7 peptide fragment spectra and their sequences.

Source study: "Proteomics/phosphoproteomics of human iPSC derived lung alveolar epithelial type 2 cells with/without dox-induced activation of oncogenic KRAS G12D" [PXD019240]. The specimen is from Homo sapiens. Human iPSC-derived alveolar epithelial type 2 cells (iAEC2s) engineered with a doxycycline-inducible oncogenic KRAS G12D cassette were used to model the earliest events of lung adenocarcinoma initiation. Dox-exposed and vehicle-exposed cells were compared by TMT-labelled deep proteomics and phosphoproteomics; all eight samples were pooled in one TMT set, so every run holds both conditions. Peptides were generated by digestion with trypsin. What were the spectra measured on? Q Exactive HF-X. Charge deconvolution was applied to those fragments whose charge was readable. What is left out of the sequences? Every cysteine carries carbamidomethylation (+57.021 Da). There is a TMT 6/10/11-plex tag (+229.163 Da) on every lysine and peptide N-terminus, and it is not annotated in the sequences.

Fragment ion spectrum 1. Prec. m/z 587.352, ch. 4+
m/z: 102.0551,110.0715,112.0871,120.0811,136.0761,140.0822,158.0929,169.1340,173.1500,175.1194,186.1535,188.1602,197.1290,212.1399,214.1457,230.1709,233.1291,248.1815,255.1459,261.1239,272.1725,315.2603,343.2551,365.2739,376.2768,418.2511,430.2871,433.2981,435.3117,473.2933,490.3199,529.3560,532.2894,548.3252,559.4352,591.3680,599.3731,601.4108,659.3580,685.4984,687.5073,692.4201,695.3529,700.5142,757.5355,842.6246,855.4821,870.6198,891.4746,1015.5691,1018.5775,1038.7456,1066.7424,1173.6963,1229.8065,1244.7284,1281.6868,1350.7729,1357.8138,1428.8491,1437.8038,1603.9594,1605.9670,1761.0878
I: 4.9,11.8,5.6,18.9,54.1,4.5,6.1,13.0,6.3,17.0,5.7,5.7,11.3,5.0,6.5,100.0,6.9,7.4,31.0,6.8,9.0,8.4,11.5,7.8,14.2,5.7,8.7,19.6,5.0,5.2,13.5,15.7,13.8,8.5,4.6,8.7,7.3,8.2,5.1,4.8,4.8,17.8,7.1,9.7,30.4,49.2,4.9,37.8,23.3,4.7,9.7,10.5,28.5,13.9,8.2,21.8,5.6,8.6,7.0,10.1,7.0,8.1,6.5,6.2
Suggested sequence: TSPGSLDKIAVVTADGK (confidence 0.90)
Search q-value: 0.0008; Taxon: Homo sapiens; Residues whose order the peaks leave open: T1-S2, P3-S5, L6-K8, V11-A14
Fragment assignments:
  376.2768 y1
  433.2981 y2
  548.3252 y3
  418.2511 b2
  659.3580 b5
  1244.7284 b8
  1357.8138 b9
  1428.8491 b10
  1173.6963 p(2+)
  230.1709 intact tag

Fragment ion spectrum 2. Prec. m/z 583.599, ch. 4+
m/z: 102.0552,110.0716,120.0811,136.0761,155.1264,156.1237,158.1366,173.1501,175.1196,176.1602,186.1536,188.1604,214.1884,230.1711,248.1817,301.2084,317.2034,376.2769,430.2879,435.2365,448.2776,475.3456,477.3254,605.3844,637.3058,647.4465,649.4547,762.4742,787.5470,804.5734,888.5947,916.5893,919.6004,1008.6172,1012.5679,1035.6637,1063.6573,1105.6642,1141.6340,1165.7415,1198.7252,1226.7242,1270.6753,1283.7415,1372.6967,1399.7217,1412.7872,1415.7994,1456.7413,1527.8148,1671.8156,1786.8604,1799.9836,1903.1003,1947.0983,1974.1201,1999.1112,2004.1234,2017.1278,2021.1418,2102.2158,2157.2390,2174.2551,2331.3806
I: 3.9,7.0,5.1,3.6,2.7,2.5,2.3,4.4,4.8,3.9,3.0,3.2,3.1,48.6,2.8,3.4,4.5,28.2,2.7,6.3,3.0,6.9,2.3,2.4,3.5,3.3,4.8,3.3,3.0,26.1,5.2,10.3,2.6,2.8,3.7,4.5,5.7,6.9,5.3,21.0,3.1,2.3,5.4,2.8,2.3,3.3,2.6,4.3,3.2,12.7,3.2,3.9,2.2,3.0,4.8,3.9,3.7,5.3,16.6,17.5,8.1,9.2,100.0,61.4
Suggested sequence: SLKEFYGEDAKK (confidence 0.99)
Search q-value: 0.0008; Taxon: Homo sapiens; Residues whose order the peaks leave open: A10-K11
Fragment assignments:
  376.2769 y1
  804.5734 y3
  919.6004 y4
  1105.6642 y6
  1415.7994 y8
  317.2034 b1
  430.2879 b2
  787.5470 b3
  916.5893 b4
  1063.6573 b5
  1226.7242 b6
  1283.7415 b7
  1412.7872 b8
  1527.8148 b9
  888.5947 a4
  1035.6637 a5
  1198.7252 a6
  2331.3806 p
  102.0552 Imm-E
  120.0811 Imm-F
  136.0761 Imm-Y
  230.1711 intact tag

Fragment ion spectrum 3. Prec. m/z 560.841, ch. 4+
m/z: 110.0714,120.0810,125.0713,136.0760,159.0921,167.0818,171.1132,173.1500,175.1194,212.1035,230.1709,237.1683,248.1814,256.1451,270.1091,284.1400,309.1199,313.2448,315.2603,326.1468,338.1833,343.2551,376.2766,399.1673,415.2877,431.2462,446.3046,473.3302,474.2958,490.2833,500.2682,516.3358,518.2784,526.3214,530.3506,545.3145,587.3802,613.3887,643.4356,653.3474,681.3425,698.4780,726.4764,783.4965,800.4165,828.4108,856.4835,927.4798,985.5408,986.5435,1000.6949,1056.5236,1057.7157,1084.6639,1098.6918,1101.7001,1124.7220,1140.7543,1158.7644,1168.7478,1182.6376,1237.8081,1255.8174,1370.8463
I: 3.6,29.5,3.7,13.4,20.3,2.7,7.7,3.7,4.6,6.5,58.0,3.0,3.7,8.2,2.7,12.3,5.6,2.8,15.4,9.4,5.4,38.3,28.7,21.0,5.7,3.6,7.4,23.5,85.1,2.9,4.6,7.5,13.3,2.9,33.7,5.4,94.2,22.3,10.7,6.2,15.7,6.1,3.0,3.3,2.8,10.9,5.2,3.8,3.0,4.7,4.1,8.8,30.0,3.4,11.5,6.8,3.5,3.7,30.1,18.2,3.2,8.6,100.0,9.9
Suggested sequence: IMLPWDPTGKIGPK (confidence 0.99)
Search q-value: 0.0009; Taxon: Homo sapiens; Residues whose order the peaks leave open: P4-W5
Fragment assignments:
  376.2766 y1
  473.3302 y2
  237.1683 y2(2+)
  530.3506 y3
  643.4356 y4
  1000.6949 y5
  1057.7157 y6
  1158.7644 y7
  1255.8174 y8
  1370.8463 y9
  343.2551 b1
  474.2958 b2
  587.3802 b3
  985.5408 b6
  1140.7543 y7-H2O
  1237.8081 y8-H2O
  315.2603 a1
  446.3046 a2
  171.1132 internal-IG
  256.1451 internal-PW-CO
  284.1400 internal-PW
  399.1673 internal-PWD
  415.2877 internal-GK
  516.3358 internal-TGK
  613.3887 internal-PTGK
  726.4764 internal-PTGKI
  783.4965 internal-PTGKIG
  159.0921 Imm-W
  230.1709 intact tag

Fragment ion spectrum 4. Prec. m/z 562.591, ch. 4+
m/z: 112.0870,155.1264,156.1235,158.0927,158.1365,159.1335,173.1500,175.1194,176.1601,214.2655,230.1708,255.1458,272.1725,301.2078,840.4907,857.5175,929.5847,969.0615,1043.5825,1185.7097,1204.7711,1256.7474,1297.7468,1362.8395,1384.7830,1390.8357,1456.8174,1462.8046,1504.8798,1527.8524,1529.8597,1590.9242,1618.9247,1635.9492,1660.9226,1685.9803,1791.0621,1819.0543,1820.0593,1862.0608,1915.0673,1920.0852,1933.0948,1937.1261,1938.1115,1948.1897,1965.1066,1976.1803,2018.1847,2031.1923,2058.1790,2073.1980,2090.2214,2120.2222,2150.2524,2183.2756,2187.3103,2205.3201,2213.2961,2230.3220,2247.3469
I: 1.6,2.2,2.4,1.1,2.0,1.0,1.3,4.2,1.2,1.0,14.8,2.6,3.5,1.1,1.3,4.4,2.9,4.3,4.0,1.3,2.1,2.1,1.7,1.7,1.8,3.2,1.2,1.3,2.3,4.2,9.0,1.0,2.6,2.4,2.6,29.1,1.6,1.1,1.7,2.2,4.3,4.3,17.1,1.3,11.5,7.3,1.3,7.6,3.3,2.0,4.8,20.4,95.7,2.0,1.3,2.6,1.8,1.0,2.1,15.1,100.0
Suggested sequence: KMKEGENNKPR (confidence 0.99)
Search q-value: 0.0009; Taxon: Homo sapiens; Residues whose order the peaks leave open: M2-E4, G5-E6
Fragment assignments:
  175.1194 y1
  272.1725 y2
  857.5175 y5
  1043.5825 y7
  1660.9226 y10
  1204.7711 b4
  1390.8357 b6
  1504.8798 b7
  1618.9247 b8
  1976.1803 b9
  158.0927 y1-NH3
  255.1458 y2-NH3
  840.4907 y5-NH3
  1362.8395 a6
  1590.9242 a8
  1948.1897 a9
  2247.3469 p
  112.0870 Imm-R-NH3
  230.1708 intact tag

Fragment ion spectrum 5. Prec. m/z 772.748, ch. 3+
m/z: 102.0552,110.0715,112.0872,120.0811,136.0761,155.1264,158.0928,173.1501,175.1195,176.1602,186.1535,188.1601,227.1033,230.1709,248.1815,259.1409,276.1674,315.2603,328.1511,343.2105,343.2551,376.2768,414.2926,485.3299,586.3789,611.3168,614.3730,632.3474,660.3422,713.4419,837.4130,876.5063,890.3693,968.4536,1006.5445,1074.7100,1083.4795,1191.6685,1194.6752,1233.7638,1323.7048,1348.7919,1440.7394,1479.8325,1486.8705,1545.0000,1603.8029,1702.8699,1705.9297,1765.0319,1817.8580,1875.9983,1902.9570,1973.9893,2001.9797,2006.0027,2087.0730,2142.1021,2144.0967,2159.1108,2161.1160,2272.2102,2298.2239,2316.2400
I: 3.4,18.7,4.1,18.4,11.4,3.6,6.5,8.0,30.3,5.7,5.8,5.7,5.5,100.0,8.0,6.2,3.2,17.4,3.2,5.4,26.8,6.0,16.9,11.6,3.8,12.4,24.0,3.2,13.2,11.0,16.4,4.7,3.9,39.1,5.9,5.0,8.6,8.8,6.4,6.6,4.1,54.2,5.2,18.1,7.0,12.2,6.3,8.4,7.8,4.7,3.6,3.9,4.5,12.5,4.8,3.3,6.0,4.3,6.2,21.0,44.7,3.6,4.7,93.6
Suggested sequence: LAAEVYKDMPETSFTR (confidence 0.99)
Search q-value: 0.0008; Taxon: Homo sapiens; Residues whose order the peaks leave open: P10-E11, T12-F14
Fragment assignments:
  175.1195 y1
  276.1674 y2
  611.3168 y5
  837.4130 y7
  968.4536 y8
  1083.4795 y9
  1440.7394 y10
  1603.8029 y11
  1702.8699 y12
  1902.9570 y14
  1973.9893 y15
  343.2551 b1
  414.2926 b2
  485.3299 b3
  614.3730 b4
  713.4419 b5
  876.5063 b6
  1233.7638 b7
  1348.7919 b8
  1479.8325 b9
  1705.9297 b11
  158.0928 y1-NH3
  259.1409 y2-NH3
  1875.9983 b13-H2O
  315.2603 a1
  586.3789 a4
  2316.2400 p
  227.1033 internal-PE
  328.1511 internal-PET
  102.0552 Imm-E
  112.0872 Imm-R-NH3
  120.0811 Imm-F
  136.0761 Imm-Y
  230.1709 intact tag

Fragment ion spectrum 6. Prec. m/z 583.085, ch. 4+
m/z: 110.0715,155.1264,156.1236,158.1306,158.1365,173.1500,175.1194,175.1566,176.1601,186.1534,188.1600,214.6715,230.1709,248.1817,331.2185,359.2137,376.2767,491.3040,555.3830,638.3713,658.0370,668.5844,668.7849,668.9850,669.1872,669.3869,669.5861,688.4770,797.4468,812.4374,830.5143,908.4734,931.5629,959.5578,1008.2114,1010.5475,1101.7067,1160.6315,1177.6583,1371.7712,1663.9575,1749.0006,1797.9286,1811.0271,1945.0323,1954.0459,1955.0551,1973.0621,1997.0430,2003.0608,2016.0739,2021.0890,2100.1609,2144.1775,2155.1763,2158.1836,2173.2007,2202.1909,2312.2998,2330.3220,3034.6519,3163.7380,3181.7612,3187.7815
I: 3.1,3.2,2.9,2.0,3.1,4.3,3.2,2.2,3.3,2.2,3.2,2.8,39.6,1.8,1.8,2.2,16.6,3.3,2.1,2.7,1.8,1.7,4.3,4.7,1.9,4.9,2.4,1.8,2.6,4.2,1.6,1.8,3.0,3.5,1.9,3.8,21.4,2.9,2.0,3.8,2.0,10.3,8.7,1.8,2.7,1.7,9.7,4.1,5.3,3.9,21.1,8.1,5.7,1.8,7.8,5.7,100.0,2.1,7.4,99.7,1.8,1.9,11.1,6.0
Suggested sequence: EKNESNKSSFDK (confidence 0.90)
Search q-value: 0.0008; Taxon: Homo sapiens; Residues whose order the peaks leave open: K2-N3, S5-N6
Fragment assignments:
  376.2767 y1
  491.3040 y2
  638.3713 y3
  812.4374 y5
  359.2137 b1
  830.5143 b3
  959.5578 b4
  1160.6315 b6
  1954.0459 b11
  331.2185 a1
  688.4770 a2
  931.5629 a4
  230.1709 intact tag

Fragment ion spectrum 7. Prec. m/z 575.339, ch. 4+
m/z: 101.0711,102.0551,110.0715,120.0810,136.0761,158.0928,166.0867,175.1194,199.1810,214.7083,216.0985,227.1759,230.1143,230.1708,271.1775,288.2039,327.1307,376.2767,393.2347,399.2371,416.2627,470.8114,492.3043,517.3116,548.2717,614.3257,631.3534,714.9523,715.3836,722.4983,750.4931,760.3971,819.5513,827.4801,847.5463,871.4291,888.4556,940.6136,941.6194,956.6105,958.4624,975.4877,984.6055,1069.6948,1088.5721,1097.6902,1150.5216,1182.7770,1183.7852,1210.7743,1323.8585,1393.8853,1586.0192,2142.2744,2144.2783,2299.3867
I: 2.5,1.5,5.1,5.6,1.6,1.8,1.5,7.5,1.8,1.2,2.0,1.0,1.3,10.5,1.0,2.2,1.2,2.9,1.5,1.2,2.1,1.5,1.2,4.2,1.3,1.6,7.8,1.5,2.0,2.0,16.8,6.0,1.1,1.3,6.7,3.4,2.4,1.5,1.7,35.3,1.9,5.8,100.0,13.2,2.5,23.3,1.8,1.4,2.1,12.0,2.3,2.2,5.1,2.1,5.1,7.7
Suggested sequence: YKPHILLSQENTQIR (confidence 0.99)
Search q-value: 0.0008; Taxon: Homo sapiens; Residues whose order the peaks leave open: none
Fragment assignments:
  175.1194 y1
  288.2039 y2
  416.2627 y3
  517.3116 y4
  631.3534 y5
  760.3971 y6
  888.4556 y7
  975.4877 y8
  1088.5721 y9
  393.2347 b1
  750.4931 b2
  847.5463 b3
  984.6055 b4
  1097.6902 b5
  1210.7743 b6
  1323.8585 b7
  158.0928 y1-NH3
  271.1775 y2-NH3
  399.2371 y3-NH3
  614.3257 y5-NH3
  871.4291 y7-NH3
  958.4624 y8-NH3
  722.4983 a2
  819.5513 a3
  956.6105 a4
  1069.6948 a5
  1182.7770 a6
  199.1810 internal-IL-CO
  216.0985 internal-SQ
  227.1759 internal-IL
  230.1143 internal-TQ
  101.0711 Imm-Q
  102.0551 Imm-E
  110.0715 Imm-H
  136.0761 Imm-Y
  230.1708 intact tag